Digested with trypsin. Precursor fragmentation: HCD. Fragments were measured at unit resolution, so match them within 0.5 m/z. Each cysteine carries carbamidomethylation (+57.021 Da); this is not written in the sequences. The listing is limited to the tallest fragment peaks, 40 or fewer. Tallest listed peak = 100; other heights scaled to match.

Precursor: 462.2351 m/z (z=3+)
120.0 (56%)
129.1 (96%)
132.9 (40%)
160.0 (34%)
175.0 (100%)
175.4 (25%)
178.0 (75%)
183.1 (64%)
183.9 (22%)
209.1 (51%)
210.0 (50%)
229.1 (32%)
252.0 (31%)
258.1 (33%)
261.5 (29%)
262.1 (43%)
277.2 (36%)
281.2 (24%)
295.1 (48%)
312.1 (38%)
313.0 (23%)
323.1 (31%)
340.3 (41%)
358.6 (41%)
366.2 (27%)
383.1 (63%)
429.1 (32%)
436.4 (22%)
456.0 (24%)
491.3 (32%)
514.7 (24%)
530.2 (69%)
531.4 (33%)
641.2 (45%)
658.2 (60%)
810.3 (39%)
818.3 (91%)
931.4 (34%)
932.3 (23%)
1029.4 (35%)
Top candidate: NNKPICQFAHR 0.99
Formula: C59H93N21O16S; Mass error: +0.3 ppm; Stretches of unproven order: none
Fragment annotation: 175.0 -> y1; 818.3 -> y6; 530.2 -> y4; 383.1 -> y3; 658.2 -> y5; 120.0 -> imm F; 312.1 -> y2; 931.4 -> y7; 229.1 -> b2; 366.2 -> y3-NH3; 514.7 -> y8^2; 932.3 -> y7 iso1